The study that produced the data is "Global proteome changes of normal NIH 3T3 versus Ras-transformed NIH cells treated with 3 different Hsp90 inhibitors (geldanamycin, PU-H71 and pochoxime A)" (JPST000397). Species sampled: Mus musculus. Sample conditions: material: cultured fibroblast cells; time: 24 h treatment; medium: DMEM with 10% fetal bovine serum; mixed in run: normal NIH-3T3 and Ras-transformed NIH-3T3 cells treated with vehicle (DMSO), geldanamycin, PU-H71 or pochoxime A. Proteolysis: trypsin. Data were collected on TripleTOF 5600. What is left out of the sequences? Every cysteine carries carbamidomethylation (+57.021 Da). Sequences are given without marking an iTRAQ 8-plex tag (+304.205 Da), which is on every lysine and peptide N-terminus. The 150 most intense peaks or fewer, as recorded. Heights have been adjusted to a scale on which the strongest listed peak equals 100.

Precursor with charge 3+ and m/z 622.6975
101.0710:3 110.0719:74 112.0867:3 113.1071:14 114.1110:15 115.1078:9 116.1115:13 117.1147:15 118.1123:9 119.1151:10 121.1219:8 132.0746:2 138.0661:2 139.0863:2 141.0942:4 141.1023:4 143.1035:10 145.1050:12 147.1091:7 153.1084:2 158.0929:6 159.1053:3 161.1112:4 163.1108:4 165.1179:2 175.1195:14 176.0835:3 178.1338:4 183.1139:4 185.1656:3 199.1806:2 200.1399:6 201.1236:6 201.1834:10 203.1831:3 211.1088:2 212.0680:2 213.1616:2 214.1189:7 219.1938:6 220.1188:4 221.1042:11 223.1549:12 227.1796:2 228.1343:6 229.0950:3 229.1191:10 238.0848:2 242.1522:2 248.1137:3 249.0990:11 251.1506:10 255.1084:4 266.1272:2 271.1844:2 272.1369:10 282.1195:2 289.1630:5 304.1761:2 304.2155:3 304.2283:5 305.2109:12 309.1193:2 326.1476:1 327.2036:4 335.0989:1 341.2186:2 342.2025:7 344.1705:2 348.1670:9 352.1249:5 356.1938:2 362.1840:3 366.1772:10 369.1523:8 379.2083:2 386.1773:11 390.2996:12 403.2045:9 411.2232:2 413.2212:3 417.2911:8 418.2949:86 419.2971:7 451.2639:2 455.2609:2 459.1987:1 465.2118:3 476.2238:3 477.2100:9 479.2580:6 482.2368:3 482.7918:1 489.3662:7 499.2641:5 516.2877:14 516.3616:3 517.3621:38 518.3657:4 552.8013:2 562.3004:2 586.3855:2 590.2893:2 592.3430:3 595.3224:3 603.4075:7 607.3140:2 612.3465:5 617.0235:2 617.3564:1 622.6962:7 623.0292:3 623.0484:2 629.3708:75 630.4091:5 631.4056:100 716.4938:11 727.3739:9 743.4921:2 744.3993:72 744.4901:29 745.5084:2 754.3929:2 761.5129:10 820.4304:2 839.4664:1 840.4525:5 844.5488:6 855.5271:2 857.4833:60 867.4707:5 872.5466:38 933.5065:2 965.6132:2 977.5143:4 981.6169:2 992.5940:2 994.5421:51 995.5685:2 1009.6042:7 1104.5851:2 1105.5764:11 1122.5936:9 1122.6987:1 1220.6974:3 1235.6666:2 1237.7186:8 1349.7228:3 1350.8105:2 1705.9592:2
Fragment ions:
- imm. Q, 101.07
- imm. H, 110.07
- imm. R-NH3, 112.09
- reporter ion, 113.11
- reporter ion, 114.11
- reporter ion, 115.11
- reporter ion, 116.11
- reporter ion, 117.11
- reporter ion, 118.11
- reporter ion, 119.12
- reporter ion, 121.12
- y1-NH3, 158.09
- y1, 175.12
- int NL-CO, 200.14
- int LD-CO, 201.12
- int VN, 214.12
- int HL-CO, 223.15
- int NL, 228.13
- int LD, 229.12
- int HL, 251.15
- y2-NH3, 272.14
- y2, 289.16
- cleaved tag, 305.21
- int VNL, 327.20
- int LLN, 341.22
- int LDL, 342.20
- int NLQ, 356.19
- int HLD, 366.18
- int LQH, 379.21
- y3-NH3, 386.18
- a1, 390.30
- y3, 403.20
- b1, 418.29
- b1 isotope, 419.30
- int VNLQ, 455.26
- int HLDL, 479.26
- a2, 489.37
- y4-NH3, 499.26
- y4, 516.29
- b2, 517.36
- b2 isotope, 518.37
- y9-H2O++, 552.80
- a3, 603.41
- y5-NH3, 612.35
- p-NH3+++, 617.02
- p-NH3+++ isotope, 617.36
- p+++, 622.70
- p+++ isotope, 623.03
- y5, 629.37
- b3, 631.41
- a4, 716.49
- y6-NH3, 727.37
- y6, 744.40
- b4, 744.49
- y7-H2O, 839.47
- y7-NH3, 840.45
- a5, 844.55
- b5-NH3, 855.53
- y7, 857.48
- b5, 872.55
- y8-NH3, 977.51
- a6, 981.62
- y8, 994.54
- b6, 1009.60
- y9-H2O, 1104.59
- y9-NH3, 1105.58
- y9, 1122.59
- b7, 1122.70
- b8-NH3, 1220.70
- b8, 1237.72
- y11, 1349.72
- b9, 1350.81
Peptide: LVNLQHLDLLNNR, very strong, 99%
Molecular formula: C75[13C]7H140N25[15N]O23; Mass error: -4.5 ppm; Cleavages seen: 12 of 12; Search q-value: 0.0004; Precursor neutral mass: 1865.071 Da; Stretches of unproven order: none